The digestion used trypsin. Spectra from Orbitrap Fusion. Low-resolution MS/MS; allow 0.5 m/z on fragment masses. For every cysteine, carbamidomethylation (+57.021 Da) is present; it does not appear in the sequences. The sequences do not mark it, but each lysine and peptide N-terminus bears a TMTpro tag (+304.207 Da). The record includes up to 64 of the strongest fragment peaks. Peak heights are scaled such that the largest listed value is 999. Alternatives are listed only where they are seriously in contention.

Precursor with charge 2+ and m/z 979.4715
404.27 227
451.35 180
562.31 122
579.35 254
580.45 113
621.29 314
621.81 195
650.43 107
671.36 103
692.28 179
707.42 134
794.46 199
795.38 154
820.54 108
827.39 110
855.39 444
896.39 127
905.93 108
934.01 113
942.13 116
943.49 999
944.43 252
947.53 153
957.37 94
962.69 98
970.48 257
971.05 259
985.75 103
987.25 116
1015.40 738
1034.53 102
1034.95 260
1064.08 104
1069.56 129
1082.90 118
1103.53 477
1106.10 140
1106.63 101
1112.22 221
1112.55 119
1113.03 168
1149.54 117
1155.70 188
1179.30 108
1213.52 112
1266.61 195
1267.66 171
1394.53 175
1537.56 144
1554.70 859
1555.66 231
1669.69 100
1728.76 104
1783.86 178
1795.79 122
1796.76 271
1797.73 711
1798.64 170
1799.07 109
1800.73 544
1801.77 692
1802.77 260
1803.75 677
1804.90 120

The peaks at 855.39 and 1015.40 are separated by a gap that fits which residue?
They sit 160.01 apart, and that matches cysteine (C) with carbamidomethylation (residue mass 160.03).

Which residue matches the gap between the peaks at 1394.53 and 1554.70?
The gap amounts to 160.17; the matching residue is cysteine (C) with carbamidomethylation at residue mass 160.03.

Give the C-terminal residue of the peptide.
Arginine, R.

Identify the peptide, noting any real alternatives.
VCQYCPTGNWVNR (prob. 99%)

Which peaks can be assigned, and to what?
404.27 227 b1
451.35 180 ?
562.31 122 ?
579.35 254 ?
580.45 113 ?
621.29 314 ?
621.81 195 ?
650.43 107 ?
671.36 103 y5-NH3
692.28 179 b3
707.42 134 ?
794.46 199 ?
795.38 154 ?
820.54 108 ?
827.39 110 a4
855.39 444 b4
896.39 127 ?
905.93 108 ?
934.01 113 ?
942.13 116 ?
943.49 999 y8
944.43 252 y8 iso1
947.53 153 ?
957.37 94 ?
962.69 98 ?
970.48 257 precursor-H2O++
971.05 259 ?
985.75 103 ?
987.25 116 ?
1015.40 738 b5
1034.53 102 ?
1034.95 260 ?
1064.08 104 ?
1069.56 129 ?
1082.90 118 ?
1103.53 477 y9
1106.10 140 ?
1106.63 101 ?
1112.22 221 ?
1112.55 119 b6
1113.03 168 ?
1149.54 117 ?
1155.70 188 ?
1179.30 108 ?
1213.52 112 b7
1266.61 195 y10
1267.66 171 y10 iso1
1394.53 175 y11
1537.56 144 ?
1554.70 859 y12
1555.66 231 y12 iso1
1669.69 100 b11
1728.76 104 ?
1783.86 178 b12
1795.79 122 ?
1796.76 271 ?
1797.73 711 ?
1798.64 170 ?
1799.07 109 ?
1800.73 544 ?
1801.77 692 ?
1802.77 260 ?
1803.75 677 ?
1804.90 120 ?

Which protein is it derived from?
Cysteine rich secretory protein 3 (CRISP3, F7FY55), residues 218 to 230 (shared; other genes: 1).